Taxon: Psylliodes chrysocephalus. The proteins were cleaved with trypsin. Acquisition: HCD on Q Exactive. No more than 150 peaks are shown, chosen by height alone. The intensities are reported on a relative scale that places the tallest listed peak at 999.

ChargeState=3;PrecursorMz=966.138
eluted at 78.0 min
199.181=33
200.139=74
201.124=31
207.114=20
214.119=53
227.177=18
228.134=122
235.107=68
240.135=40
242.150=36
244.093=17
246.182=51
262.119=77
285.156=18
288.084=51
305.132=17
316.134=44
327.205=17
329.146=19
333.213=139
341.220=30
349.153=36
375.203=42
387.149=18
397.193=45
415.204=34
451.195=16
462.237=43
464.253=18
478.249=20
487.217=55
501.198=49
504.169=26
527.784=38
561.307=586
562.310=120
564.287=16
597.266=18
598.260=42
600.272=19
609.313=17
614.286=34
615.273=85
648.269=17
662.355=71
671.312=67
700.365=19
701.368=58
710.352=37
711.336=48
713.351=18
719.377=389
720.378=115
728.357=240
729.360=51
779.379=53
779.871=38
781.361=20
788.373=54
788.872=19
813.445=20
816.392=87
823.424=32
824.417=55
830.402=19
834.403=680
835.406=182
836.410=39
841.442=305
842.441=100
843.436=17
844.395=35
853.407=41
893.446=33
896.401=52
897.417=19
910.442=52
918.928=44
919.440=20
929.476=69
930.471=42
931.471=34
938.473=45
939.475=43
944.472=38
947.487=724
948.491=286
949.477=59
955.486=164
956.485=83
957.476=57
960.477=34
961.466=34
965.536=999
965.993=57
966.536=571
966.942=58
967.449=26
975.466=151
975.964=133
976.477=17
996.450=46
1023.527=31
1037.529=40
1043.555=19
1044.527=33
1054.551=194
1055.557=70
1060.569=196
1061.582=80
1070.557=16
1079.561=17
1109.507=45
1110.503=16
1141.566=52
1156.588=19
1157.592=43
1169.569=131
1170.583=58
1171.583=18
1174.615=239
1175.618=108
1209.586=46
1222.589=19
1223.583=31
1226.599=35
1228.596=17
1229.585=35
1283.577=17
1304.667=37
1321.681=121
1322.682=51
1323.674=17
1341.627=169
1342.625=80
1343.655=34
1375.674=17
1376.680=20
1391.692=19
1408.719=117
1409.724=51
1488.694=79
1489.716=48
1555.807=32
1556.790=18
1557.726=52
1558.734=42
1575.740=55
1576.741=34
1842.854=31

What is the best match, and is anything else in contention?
{"KENDQLLNVDGDFSFNLLDGTPMSVK": "confident, 99%"}

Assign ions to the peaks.
199.181 = internal LL-CO | 200.139 = internal LN-CO | 214.119 = internal NV | 227.177 = internal LL | 228.134 = internal LN | 235.107 = b(4)-H2O^2 | 240.135 = b(2)-H2O | 242.150 = internal QL | 244.093 = internal EN | 246.182 = y(2) | 262.119 = internal FN | 288.084 = internal DGD | 316.134 = internal PMS | 327.205 = internal LNV | 329.146 = internal NVD | 333.213 = y(3) | 341.220 = internal LLN | 349.153 = internal SFN | 375.203 = internal FNL | 387.149 = internal VDGD | 415.204 = internal PMSV | 462.237 = internal SFNL | 464.253 = y(4) | 478.249 = b(8)^2 | 487.217 = b(4) | 527.784 = b(9)^2 | 561.307 = y(5) | 562.310 = y(5) iso1 | 597.266 = b(5)-H2O | 615.273 = b(5) | 662.355 = y(6) | 671.312 = b(12)^2 | 700.365 = a(6) | 701.368 = y(7)-H2O | 710.352 = b(6)-H2O | 711.336 = b(6)-NH3 | 719.377 = y(7) | 720.378 = y(7) iso1 | 728.357 = b(6) | 729.360 = b(6) iso1 | 788.373 = b(14)^2 | 788.872 = b(14)^2 iso1 | 813.445 = a(7) | 816.392 = y(8)-H2O | 823.424 = b(7)-H2O | 824.417 = b(7)-NH3 | 834.403 = y(8) | 835.406 = y(8) iso1 | 836.410 = y(8) iso2 | 841.442 = b(7) | 842.441 = b(7) iso1 | 918.928 = b(16)^2 | 929.476 = y(9)-H2O | 947.487 = y(9) | 948.491 = y(9) iso1 | 955.486 = b(8) | 956.485 = b(8) iso1 | 975.466 = b(17)^2 | 975.964 = b(17)^2 iso1 | 1037.529 = b(9)-NH3 | 1043.555 = y(10)-NH3 | 1054.551 = b(9) | 1055.557 = b(9) iso1 | 1060.569 = y(10) | 1109.507 = b(20)-NH3^2 | 1141.566 = y(21)^2 | 1157.592 = y(11)-NH3 | 1169.569 = b(10) | 1170.583 = b(10) iso1 | 1171.583 = b(10) iso2 | 1174.615 = y(11) | 1175.618 = y(11) iso1 | 1209.586 = b(11)-NH3 | 1226.599 = b(11) | 1304.667 = y(12)-NH3 | 1321.681 = y(12) | 1322.682 = y(12) iso1 | 1323.674 = y(12) iso2 | 1341.627 = b(12) | 1342.625 = b(12) iso1 | 1391.692 = y(13)-NH3 | 1408.719 = y(13) | 1409.724 = y(13) iso1 | 1488.694 = b(13) | 1557.726 = b(14)-H2O | 1558.734 = b(14)-H2O iso1 | 1575.740 = b(14) | 1576.741 = b(14) iso1 | 1842.854 = y(17)